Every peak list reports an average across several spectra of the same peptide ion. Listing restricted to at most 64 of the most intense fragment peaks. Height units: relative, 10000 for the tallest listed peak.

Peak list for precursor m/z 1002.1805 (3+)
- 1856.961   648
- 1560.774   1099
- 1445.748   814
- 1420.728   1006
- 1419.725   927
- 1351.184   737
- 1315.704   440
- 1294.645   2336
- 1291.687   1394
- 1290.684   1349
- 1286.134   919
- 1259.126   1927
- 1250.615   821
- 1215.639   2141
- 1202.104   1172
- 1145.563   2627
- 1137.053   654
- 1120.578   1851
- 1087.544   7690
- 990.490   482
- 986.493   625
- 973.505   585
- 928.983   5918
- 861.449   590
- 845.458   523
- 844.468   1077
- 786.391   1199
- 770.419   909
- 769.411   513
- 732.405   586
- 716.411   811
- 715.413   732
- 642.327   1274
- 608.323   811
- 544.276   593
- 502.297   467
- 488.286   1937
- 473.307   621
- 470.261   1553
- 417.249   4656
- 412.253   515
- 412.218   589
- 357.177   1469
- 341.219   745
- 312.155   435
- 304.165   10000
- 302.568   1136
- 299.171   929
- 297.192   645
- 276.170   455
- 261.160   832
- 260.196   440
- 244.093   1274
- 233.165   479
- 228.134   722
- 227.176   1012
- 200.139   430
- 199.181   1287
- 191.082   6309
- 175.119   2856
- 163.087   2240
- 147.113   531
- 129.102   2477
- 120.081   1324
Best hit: [Carbamyl]-FLLANLNGFDPAKDMVKPEEMVVLDR
Match probability: 0.99
Mods: carbamylation on the N-terminus; Formula: C134H214N34O40S2; Monoisotopic mass: 3003.5198 Da; Share of listed intensity explained: 74%; From protein: Isoleucine--tRNA ligase (ileS, P00956); Location: 661-686; Residues whose order the peaks leave open: N7-F9, P11-K13, M15-V16, M21-V22, V23-D25
What each peak is:
- 1856.961   648 [y16]
- 1560.774   1099 [y13]
- 1445.748   814 [y12]
- 1420.728   1006 [?]
- 1419.725   927 [?]
- 1351.184   737 [y24(2+)]
- 1315.704   440 [?]
- 1294.645   2336 [y23(2+)]
- 1291.687   1394 [?]
- 1290.684   1349 [?]
- 1286.134   919 [y23-NH3(2+)]
- 1259.126   1927 [y22(2+)]
- 1250.615   821 [y22-NH3(2+)]
- 1215.639   2141 [y10]
- 1202.104   1172 [y21(2+)]
- 1145.563   2627 [y20(2+)]
- 1137.053   654 [?]
- 1120.578   1851 [?]
- 1087.544   7690 [y9]
- 990.490   482 [y8]
- 986.493   625 [y17(2+)]
- 973.505   585 [?]
- 928.983   5918 [y16(2+)]
- 861.449   590 [y7]
- 845.458   523 [?]
- 844.468   1077 [?]
- 786.391   1199 [?]
- 770.419   909 [?]
- 769.411   513 [?]
- 732.405   586 [y6]
- 716.411   811 [?]
- 715.413   732 [b6]
- 642.327   1274 [internal PAKDMV]
- 608.323   811 [y10(2+)]
- 544.276   593 [y9(2+)]
- 502.297   467 [y4]
- 488.286   1937 [b4]
- 473.307   621 [?]
- 470.261   1553 [?]
- 417.249   4656 [b3]
- 412.253   515 [internal LLAN]
- 412.218   589 [internal DPAK]
- 357.177   1469 [?]
- 341.219   745 [?]
- 312.155   435 [?]
- 304.165   10000 [b2]
- 302.568   1136 [?]
- 299.171   929 [internal LAN]
- 297.192   645 [internal PAK]
- 276.170   455 [a2]
- 261.160   832 [?]
- 260.196   440 [?]
- 244.093   1274 [?]
- 233.165   479 [?]
- 228.134   722 [internal NL]
- 227.176   1012 [internal LL]
- 200.139   430 [internal AK]
- 199.181   1287 [internal LL-CO]
- 191.082   6309 [b1]
- 175.119   2856 [y1]
- 163.087   2240 [a1]
- 147.113   531 [?]
- 129.102   2477 [?]
- 120.081   1324 [imm. F]

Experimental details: Species sampled: Escherichia coli. Which fragmentation method? HCD.